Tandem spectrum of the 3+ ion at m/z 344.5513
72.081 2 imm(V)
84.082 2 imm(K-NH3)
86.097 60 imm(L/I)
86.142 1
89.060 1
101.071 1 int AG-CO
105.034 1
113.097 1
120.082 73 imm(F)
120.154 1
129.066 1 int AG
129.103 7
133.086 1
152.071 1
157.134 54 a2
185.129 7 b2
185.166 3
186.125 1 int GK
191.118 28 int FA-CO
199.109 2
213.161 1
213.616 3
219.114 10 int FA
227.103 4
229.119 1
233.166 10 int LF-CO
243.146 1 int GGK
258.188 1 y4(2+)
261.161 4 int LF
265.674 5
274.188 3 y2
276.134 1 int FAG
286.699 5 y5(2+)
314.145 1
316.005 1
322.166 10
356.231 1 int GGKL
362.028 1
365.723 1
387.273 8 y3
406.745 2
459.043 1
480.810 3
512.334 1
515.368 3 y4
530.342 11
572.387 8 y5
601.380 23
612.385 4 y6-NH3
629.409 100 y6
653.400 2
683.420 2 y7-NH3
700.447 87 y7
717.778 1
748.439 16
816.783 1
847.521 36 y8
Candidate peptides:
1) ALFAGGKLRV: 0.99
Theoretical neutral mass: 1030.6287 Da; Share of listed intensity explained: 82%; Cleavages seen: 7 of 9; Protein: Transmembrane emp24 domain-containing protein 4 (TMED4, Q7Z7H5); Organism: Homo sapiens; Observed mass: 1030.632 Da; Residues the ladder does not order: A1-L2, R9-V10

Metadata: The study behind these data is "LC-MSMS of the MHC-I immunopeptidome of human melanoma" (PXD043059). The origin of the sample is Homo sapiens. Sample details: extract: MHC class I immunoprecipitated peptides. The samples were not digested with a protease. Instrument for these spectra: orbitrap.